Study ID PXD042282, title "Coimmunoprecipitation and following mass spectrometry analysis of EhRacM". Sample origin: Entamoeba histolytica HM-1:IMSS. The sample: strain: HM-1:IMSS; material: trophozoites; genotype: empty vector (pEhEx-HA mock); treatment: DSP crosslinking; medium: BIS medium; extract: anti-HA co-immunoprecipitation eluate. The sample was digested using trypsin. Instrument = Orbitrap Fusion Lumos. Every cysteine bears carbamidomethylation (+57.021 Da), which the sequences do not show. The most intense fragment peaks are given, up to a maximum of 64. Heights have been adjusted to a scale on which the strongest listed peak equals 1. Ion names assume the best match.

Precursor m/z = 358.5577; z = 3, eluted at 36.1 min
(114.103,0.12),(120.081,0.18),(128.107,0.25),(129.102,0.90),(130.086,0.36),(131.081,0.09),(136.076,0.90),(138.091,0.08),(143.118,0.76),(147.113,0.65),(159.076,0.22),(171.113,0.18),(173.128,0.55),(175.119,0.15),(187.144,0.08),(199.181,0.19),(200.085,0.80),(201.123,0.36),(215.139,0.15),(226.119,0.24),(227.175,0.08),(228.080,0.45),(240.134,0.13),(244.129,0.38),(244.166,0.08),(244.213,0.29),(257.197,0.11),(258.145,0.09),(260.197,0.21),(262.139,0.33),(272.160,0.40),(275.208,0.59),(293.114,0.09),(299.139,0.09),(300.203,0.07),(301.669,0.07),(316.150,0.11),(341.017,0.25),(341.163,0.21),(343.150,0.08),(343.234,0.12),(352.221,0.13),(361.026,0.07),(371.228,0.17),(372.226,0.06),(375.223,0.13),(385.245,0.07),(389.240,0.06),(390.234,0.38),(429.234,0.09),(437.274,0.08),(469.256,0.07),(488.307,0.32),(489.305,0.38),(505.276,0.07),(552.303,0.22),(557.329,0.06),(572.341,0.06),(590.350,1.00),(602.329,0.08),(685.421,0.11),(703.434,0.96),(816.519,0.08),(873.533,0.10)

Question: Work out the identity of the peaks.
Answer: y1 (147.113), y2 (275.208), y3 (390.234), y4 (489.305), y5 (590.350), y6 (703.434), y6^2+ (352.221), y7 (816.519), y8 (873.533), y8^2+ (437.274), b2 (201.123), b3 (258.145), b4 (371.228), y1-18 (129.102), y1-17 (130.086), y2-18 (257.197), y3-18 (372.226), y5-18 (572.341), y6-18 (685.421), b3-18 (240.134), a2 (173.128), a4 (343.234), internal TGI (272.160), internal TVD (316.150), internal TGII (385.245), internal ITVD (429.234)

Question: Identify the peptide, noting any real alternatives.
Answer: VTGIITVDKK
Certainty: 99%
Alternatives: n/a

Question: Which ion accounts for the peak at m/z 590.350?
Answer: The ion at m/z 590.350 is y5, corresponding to the last 5 residues (TVDKK), charge 1+.